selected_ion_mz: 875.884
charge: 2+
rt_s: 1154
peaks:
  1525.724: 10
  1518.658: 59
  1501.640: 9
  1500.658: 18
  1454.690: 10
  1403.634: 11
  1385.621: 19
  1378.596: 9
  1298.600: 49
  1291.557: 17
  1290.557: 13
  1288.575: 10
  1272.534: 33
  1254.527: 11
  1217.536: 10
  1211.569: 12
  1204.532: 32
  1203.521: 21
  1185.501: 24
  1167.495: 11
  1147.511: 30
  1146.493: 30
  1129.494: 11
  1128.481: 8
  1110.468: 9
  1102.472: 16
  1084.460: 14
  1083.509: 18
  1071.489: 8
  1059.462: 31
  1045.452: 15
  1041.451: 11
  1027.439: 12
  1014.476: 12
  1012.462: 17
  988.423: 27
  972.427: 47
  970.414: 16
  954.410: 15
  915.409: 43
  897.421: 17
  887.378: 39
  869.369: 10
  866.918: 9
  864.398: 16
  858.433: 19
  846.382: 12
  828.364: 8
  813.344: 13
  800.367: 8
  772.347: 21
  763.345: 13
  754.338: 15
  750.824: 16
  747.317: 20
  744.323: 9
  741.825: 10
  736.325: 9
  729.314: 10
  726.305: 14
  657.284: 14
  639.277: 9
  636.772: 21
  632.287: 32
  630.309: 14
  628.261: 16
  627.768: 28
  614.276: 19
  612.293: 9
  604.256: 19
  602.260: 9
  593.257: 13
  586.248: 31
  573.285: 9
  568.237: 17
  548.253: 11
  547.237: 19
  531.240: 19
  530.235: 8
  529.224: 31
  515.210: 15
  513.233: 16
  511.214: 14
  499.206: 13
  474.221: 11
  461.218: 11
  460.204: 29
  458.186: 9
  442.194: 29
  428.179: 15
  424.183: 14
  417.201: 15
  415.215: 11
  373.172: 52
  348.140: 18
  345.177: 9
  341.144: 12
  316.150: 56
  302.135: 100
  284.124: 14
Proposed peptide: TEAASSGPADTGGTSLDVD
Match probability: 0.99
Runners-up: nothing close
Mods: none
Formula: C69H111N19O34
Explained intensity: 52%
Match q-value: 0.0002
Source protein: Biotin carboxyl carrier protein of acetyl-CoA carboxylase (accB, Q1D0B8)
Neutral mass: 1749.753 Da
Termini: one end was not made by the enzyme
Order not shown by the fragments: T1-A3, P8-A9, V18-D19
Ion assignments: [(284.124, "b3-H2O"), (302.135, "b3"), (316.150, "int(SLD)"), (341.144, "int(GPAD)"), (345.177, "a4"), (348.140, "y3"), (373.172, "b4"), (417.201, "int(TSLD)"), (442.194, "b5-H2O"), (460.204, "b5"), (461.218, "y4"), (529.224, "b6-H2O"), (547.237, "b6"), (548.253, "y5"), (586.248, "b7-H2O"), (604.256, "b7"), (754.338, "b9-H2O"), (763.345, "y8"), (772.347, "b9"), (846.382, "y9-H2O"), (864.398, "y9"), (869.369, "b10-H2O"), (887.378, "b10"), (970.414, "b11-H2O"), (988.423, "b11"), (1027.439, "b12-H2O"), (1045.452, "b12"), (1084.460, "b13-H2O"), (1102.472, "b13"), (1129.494, "y12-H2O"), (1147.511, "y12"), (1185.501, "b14-H2O"), (1203.521, "b14"), (1204.532, "y13"), (1272.534, "b15-H2O"), (1290.557, "b15"), (1291.557, "y14"), (1378.596, "y15"), (1385.621, "b16-H2O"), (1403.634, "b16"), (1500.658, "b17-H2O"), (1518.658, "b17")]

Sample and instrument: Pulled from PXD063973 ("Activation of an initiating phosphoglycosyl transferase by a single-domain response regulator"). Sample origin: Myxococcus xanthus DK 1622. Digestion enzyme: trypsin. Spectra were recorded on Orbitrap Exploris 480 using HCD fragmentation.